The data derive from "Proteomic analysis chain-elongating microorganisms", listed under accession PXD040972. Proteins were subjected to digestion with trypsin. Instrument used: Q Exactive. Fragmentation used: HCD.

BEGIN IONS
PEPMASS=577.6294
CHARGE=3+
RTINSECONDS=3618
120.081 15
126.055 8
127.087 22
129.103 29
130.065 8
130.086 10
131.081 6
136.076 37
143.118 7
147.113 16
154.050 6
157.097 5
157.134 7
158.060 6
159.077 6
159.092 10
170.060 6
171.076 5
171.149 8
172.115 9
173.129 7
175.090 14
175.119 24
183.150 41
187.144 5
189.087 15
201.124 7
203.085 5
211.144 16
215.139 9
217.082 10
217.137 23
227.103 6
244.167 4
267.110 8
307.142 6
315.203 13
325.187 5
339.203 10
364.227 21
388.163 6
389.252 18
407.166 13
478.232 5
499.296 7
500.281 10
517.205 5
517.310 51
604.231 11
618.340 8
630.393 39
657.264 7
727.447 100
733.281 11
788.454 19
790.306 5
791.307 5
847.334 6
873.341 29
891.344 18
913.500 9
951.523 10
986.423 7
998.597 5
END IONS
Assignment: SESYHEGTIPLQTLR [almost certain, 99%]
Elemental formula: C75H119N21O26
Mass error: +1.6 ppm
Explained intensity: 60%
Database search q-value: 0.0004
Residues whose order the peaks leave open: S1-E2, S3-H5, T13-L14
Annotated peaks: 175.119 = y1+; 389.252 = y3+; 517.310 = y4+; 630.393 = y5+; 727.447 = y6+; 364.227 = y6++; 998.597 = y9+; 217.082 = b2+; 604.231 = b5+; 733.281 = b6+; 790.306 = b7+; 891.344 = b8+; 499.296 = y4-H2O+; 500.281 = y4-NH3+; 873.341 = b8-H2O+; 986.423 = b9-H2O+; 189.087 = a2+; 131.081 = internal GT-CO; 159.077 = internal GT; 183.150 = internal IP-CO; 187.144 = internal TI-CO; 211.144 = internal IP; 215.139 = internal TI; 267.110 = internal HE; 339.203 = internal PLQ; 388.163 = internal SYH; 517.205 = internal ESYH; 136.076 = Y immonium